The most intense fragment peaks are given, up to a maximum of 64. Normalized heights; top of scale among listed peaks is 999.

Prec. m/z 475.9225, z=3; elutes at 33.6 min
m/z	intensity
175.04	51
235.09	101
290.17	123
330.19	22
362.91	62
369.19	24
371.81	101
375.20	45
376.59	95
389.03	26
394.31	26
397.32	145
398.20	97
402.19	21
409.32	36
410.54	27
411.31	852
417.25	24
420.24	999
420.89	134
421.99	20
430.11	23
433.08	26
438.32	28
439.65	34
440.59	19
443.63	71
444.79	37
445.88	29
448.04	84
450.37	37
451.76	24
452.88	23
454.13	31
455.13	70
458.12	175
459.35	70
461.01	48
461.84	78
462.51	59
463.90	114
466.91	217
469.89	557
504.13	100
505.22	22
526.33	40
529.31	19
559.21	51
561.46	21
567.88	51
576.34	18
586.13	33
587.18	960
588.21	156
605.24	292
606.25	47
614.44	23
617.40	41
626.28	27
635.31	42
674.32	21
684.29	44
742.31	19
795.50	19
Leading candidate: [TMT6plex]-VEEPHTETVR
Estimated probability: 99%
Not ruled out: none close
Modified residues: a TMT 6/10/11-plex tag on the N-terminus
Chemical formula: C58[13C]4H101N16[15N]O21
Precursor mass error: -0.4 ppm
Bond coverage: 7 of 9
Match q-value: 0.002
Species: Homo sapiens
Neutral mass: 1424.746 Da
Specificity: one end was not made by the enzyme
Annotation: 175.04 = y1, 371.81 = y6 2+, 375.20 = y3, 411.31 = b5 2+, 420.24 = y7 2+, 458.12 = b2, 469.89 = p-H2O 3+, 504.13 = y4, 505.22 = y4 iso1, 559.21 = a3, 587.18 = b3, 588.21 = b3 iso1, 605.24 = y5, 606.25 = y5 iso1, 626.28 = b9 2+, 684.29 = b4, 742.31 = y6

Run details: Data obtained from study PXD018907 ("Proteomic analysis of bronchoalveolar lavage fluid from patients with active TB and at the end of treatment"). The sample under study is from Homo sapiens. Conditions of this sample: material: bronchoalveolar lavage fluid supernatant; mixed groups: active TB pretreatment and end of treatment in one TMT set; extract: albumin and IgG depleted, C18 StageTip fractionated peptides; fraction: fraction 1. The proteins underwent trypsin digestion. Instrument: Orbitrap Fusion Lumos (fragmentation by CID). Expect fragment mass errors of up to 0.5 m/z.